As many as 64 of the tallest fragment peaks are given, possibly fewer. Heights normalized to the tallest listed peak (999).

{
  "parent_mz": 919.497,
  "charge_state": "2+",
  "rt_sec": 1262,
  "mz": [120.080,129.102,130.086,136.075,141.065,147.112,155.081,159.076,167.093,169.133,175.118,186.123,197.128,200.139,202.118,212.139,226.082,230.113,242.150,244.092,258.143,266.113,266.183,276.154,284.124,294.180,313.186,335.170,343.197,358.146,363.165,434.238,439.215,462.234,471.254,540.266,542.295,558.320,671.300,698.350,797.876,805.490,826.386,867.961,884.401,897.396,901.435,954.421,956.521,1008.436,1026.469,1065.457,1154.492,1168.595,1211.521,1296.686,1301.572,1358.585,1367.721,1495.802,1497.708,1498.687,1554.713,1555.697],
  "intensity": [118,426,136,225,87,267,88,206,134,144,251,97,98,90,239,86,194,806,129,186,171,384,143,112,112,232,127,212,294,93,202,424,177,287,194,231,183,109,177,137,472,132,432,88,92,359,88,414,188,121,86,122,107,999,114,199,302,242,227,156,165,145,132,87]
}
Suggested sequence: (cam)-TAIQAKPDSVYFVVSR (prob. 0.85)
Molecular formula: C83H132N22O25
Explained intensity: 33%
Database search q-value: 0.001
Measured neutral mass: 1836.979 Da
Peaks accounted for: 120.080 -> immonium F, 136.075 -> immonium Y, 159.076 -> b1, 175.118 -> y1, 202.118 -> a2, 230.113 -> b2, 313.186 -> internal AIQ, 343.197 -> b3, 471.254 -> b4, 542.295 -> b5, 956.521 -> y8, 1168.595 -> y10, 1296.686 -> y11, 1367.721 -> y12, 1495.802 -> y13

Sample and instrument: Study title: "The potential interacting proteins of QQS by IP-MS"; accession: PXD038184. The sample under study is from Arabidopsis thaliana. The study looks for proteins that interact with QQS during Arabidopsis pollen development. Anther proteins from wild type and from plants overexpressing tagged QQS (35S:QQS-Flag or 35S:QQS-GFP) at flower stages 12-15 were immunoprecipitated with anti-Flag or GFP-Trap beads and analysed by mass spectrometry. Sample conditions: material: anthers; time: flower stage 12-15; extract: immunoprecipitate. Proteolysis was carried out with trypsin. Fragmentation was carried out by HCD, with LTQ as the instrument.